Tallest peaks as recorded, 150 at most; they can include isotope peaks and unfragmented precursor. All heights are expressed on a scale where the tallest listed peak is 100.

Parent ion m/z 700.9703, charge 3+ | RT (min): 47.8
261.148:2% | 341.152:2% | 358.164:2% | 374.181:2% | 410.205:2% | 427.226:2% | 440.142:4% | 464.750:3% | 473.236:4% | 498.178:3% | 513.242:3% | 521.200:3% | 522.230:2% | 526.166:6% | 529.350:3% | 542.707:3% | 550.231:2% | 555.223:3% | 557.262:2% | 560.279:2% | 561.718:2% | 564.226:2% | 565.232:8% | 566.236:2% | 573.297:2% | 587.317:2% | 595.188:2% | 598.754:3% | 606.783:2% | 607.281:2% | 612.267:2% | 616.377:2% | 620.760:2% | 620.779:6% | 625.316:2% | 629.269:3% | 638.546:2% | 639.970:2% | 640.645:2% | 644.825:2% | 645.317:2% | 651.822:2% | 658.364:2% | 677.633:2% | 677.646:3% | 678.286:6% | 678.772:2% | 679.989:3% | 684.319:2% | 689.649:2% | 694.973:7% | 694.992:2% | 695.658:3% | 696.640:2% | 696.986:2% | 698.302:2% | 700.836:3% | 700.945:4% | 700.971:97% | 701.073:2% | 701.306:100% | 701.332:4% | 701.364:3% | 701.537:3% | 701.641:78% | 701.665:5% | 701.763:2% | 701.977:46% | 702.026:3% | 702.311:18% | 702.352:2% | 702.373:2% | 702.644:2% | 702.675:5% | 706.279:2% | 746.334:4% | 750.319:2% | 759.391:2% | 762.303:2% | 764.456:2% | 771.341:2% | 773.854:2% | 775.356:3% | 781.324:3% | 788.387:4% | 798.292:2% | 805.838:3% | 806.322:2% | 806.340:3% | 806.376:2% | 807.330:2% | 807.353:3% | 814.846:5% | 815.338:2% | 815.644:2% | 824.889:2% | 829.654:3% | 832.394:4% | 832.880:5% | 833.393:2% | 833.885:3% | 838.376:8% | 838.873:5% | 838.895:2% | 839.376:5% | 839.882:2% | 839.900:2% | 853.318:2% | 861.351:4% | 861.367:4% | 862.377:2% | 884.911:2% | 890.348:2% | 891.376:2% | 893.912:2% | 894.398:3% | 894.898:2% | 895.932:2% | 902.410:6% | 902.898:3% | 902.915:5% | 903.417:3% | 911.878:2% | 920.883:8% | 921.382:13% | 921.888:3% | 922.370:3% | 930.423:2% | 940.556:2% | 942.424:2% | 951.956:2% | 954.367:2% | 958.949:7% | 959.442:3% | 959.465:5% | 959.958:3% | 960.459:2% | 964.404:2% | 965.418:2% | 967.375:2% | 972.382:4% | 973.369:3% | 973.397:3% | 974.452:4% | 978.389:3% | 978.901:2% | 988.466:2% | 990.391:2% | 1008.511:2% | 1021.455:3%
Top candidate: C(+39.99)TGHSSYITHLDWSPDNK, 0.40; or another sequence or form, 0.60
Observed mass: 2099.889 Da
Peak identities: 358.164 y3-H2O; 473.236 y4; 498.178 a5; 526.166 b5; 555.223 b10-H2O++; 564.226 b10++; 595.188 b6-H2O; 606.783 y10++; 607.281 y10++ isotope; 620.779 b11++; 678.286 b12++; 694.973 p-H2O+++; 700.971 p+++; 701.306 p+++ isotope; 746.334 y6; 771.341 b13++; 788.387 y13++; 805.838 b14-H2O++; 806.340 b14-H2O++ isotope; 814.846 b14++; 861.367 y7; 862.377 y7 isotope; 911.878 b16-H2O++; 920.883 b16++; 921.382 b16++ isotope; 921.888 b16++ 2nd isotope; 972.382 b9-H2O; 974.452 y8; 990.391 b9

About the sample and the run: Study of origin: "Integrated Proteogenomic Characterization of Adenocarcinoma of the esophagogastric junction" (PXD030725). The material is from Homo sapiens. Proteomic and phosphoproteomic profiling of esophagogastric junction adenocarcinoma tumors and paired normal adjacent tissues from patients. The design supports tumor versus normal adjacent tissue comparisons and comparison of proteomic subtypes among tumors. Conditions of this sample: material: esophagogastric junction tissue. Digest: trypsin. Instrument for these spectra: autoflex.